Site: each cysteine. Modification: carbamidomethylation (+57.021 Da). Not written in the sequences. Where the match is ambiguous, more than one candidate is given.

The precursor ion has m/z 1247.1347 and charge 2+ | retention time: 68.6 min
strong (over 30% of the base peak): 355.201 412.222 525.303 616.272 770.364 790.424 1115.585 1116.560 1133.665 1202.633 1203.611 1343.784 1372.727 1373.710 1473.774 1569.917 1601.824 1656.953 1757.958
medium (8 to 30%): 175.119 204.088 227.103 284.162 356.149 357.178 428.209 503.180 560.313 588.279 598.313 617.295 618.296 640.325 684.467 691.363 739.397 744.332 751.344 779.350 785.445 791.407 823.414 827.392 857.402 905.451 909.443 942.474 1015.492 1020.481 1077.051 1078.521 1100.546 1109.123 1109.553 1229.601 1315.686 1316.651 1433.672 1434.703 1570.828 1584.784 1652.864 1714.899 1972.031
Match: IYPEEM[+15.9949]IQTGISPIDVMNSIAR
ID confidence: very high
Also possible: none in contention
Formula: C108H177N27O36S2 | Monoisotopic mass: 2492.2291 Da | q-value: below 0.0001 | From protein: V-type proton ATPase subunit B, kidney isoform (ATP6V1B1, P15313) | Protein positions: 158-179
Annotated peaks: y1 (175.119), y5 (560.313), y6 (691.363), y7 (790.424), y8 (905.451), y10 (1115.585), y11 (1202.633), y12 (1315.686), y13 (1372.727), y14 (1473.774), y15 (1601.824), y16 (1714.899), b8 (1020.481), y15-NH3 (1584.784), y20-NH3++ (1100.546), internal-PEEM[+15.9949] (503.180)

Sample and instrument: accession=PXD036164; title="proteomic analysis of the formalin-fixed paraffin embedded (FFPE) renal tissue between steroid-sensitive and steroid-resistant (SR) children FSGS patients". The sample is from Homo sapiens. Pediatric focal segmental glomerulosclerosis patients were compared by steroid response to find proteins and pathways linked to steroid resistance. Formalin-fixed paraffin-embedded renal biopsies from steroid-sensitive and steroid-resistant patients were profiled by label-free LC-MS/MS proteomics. Experimental condition: material: kidney biopsy, formalin-fixed paraffin-embedded; clinical group: focal segmental glomerulosclerosis (children). Protein cleavage by trypsin. Instrument: Q Exactive HF; fragmentation: HCD.